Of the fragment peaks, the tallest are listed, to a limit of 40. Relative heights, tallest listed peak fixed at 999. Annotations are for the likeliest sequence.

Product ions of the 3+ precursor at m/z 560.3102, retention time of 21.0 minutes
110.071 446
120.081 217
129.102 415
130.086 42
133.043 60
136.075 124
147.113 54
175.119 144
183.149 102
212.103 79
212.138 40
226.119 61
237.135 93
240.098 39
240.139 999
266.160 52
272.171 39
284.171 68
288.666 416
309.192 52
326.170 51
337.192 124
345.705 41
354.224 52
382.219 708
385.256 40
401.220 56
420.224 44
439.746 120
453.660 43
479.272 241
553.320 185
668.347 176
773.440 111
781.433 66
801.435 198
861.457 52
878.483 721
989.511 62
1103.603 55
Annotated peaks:
m/z 175.119: y(1) +R
m/z 553.320: y(4) +LQH
m/z 668.347: y(5) +D
m/z 781.433: y(6) +L
m/z 878.483: y(7) +P
m/z 439.746: y(7)++
m/z 1103.603: y(9) +PQ
m/z 382.219: b(4)
m/z 479.272: b(5) +P
m/z 240.139: b(5)++
m/z 288.666: b(6)++ +P
m/z 337.192: b(7)++ +P
m/z 801.435: b(8) +Q
m/z 401.220: b(8)++
m/z 861.457: y(7)-NH3
m/z 989.511: y(8)-NH3
m/z 237.135: b(2)-NH3
m/z 354.224: a(4)
m/z 773.440: a(8)
m/z 226.119: int PQ
m/z 326.170: int PLD
m/z 420.224: int PPPQ
m/z 110.071: Imm-H
Putative peptide: RPGAPPPQPLDLQHR [very strong]
Elemental formula: C74H119N25O20
Monoisotopic mass: 1677.9063 Da
Error: +1.5 ppm
From protein: Basement membrane-specific heparan sulfate proteoglycan core protein (HSPG2, P98160)
Order not fixed by the main ion series: R1-A4, L12-H14

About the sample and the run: Sampled organism(s): Homo sapiens. Recorded for this sample: material: urine; clinical group: healthy; extract: protein fraction (ultrafiltration retentate, digested); fraction: fraction 7-9; method: LC-MS/MS, Q Exactive. These are HCD spectra.